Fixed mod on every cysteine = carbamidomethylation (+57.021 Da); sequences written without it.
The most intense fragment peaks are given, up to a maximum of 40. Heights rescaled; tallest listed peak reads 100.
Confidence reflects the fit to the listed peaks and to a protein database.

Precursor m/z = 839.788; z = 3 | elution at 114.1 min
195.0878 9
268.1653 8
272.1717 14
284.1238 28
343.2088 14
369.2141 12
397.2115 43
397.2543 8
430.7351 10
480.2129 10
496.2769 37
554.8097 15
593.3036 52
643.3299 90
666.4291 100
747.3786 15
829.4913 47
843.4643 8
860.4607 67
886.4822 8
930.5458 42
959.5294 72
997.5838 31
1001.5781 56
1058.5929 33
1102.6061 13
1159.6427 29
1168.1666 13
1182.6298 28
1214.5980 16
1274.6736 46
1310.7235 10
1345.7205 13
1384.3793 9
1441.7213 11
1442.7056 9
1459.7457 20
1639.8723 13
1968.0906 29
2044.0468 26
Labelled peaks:
y2 272.1717
y3 343.2088
y6 666.4291
y7 829.4913
y8 930.5458
y9 1001.5781
y11 1159.6427
y12 1274.6736
y13 1345.7205
y14 1459.7457
b2 195.0878
b6 593.3036
b8 747.3786
b9 860.4607
b9++ 430.7351
b10 959.5294
b11 1058.5929
y16-H2O 1639.8723
b21-H2O 2044.0468
int LPG 268.1653
Interpretation: GHLGDLPGLVVNADGTATYPLLAPR
ID confidence: 99%
Close rivals: none found
Elemental formula: C113H181N31O34
Share of listed intensity explained: 62%
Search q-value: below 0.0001
Neutral mass: 2516.342 Da

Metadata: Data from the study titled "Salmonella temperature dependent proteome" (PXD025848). Sample origin: Salmonella enterica subsp. enterica serovar Typhimurium str. 14028S. Experimental condition: strain: 14028s (NCTC 12023); genotype: wild type; material: whole cell lysate; treatment: growth temperature 20 °C; medium: LB medium. The proteins had been digested by trypsin. Instrument | Q Exactive.